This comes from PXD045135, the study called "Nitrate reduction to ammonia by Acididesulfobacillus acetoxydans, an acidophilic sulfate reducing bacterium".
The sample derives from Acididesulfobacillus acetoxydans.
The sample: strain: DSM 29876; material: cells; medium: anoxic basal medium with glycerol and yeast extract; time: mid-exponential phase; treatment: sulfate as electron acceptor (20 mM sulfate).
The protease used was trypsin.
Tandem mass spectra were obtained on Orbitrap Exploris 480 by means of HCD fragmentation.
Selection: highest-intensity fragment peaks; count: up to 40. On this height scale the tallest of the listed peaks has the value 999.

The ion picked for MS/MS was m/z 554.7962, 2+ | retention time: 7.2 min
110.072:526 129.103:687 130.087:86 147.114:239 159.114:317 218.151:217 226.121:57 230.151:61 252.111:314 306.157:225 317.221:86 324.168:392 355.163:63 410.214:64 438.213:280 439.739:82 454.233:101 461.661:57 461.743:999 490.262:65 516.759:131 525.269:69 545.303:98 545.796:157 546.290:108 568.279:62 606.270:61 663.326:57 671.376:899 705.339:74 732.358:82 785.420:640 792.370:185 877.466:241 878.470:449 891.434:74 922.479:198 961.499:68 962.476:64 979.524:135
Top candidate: SVHNPQEVAK
Est. probability: 0.99
Molecular formula: C47H77N15O16; Monoisotopic mass: 1107.5673 Da; Mass error: +9.5 ppm; Explained intensity: 78%; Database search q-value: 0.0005; From protein: Ketoisovalerate oxidoreductase subunit VorA (DEACI_2535, A0A8S0XY86); Protein positions: 177-186; Organism: Acididesulfobacillus acetoxydans
Ion assignments: 461.74 (y8++) | 671.38 (y6) | 129.10 (y1-H2O) | 785.42 (y7) | 110.07 (immonium H) | 324.17 (b3) | 159.11 (a2) | 252.11 (internal-HN) | 438.21 (b4) | 147.11 (y1) | 306.16 (b3-H2O) | 218.15 (y2) | 922.48 (y8) | 792.37 (b7) | 454.23 (internal-PQEV) | 130.09 (y1-NH3) | 317.22 (y3) | 891.43 (b8) | 525.27 (internal-PQEVA) | 962.48 (b9) | 410.21 (a4) | 355.16 (internal-PQE) | 226.12 (internal-PQ) | 663.33 (b6)